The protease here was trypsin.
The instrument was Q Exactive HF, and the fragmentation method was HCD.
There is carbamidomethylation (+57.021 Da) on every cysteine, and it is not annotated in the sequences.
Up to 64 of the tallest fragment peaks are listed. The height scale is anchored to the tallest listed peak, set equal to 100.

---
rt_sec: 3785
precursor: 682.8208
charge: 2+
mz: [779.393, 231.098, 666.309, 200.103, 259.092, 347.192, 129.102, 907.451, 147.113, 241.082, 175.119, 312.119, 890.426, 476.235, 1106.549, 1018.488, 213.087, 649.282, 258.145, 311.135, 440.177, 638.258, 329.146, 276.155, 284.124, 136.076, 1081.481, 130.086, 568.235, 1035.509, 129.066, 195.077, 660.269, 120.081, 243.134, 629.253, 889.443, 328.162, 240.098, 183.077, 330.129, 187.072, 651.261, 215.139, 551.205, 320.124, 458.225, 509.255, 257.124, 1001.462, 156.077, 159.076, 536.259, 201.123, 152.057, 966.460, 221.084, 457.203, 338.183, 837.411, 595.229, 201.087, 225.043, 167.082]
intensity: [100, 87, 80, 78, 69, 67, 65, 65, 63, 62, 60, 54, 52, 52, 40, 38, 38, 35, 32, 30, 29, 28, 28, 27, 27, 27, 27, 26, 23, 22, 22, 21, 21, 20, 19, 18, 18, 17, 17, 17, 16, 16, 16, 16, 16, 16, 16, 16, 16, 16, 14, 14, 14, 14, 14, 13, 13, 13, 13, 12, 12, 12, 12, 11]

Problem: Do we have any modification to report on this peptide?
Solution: Yes. To be listed: oxidation to kynurenine on W7.

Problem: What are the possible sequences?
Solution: EEAQQLW(+3.99)EAEK (prob. 90%)

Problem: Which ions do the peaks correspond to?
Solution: 129.10 = y1-H2O, 130.09 = y1-NH3, 147.11 = y1, 183.08 = internal EA-H2O, 200.10 = internal AQ, 201.09 = internal EA, 231.10 = a2, 241.08 = b2-H2O, 257.12 = internal QQ, 258.15 = y2-H2O, 259.09 = b2, 276.16 = y2, 311.14 = internal EAQ-H2O, 312.12 = b3-H2O, 320.12 = internal W(+3.99)E, 328.16 = internal AQQ, 329.15 = internal EAQ, 330.13 = b3, 347.19 = y3, 440.18 = b4-H2O, 457.20 = internal EAQQ, 458.23 = y4-H2O, 476.24 = y4, 509.26 = y8-H2O²⁺, 568.24 = b5-H2O, 649.28 = y5-NH3, 666.31 = y5, 779.39 = y6, 889.44 = y7-H2O, 890.43 = y7-NH3, 907.45 = y7, 1018.49 = y8-NH3, 1035.51 = y8, 1106.55 = y9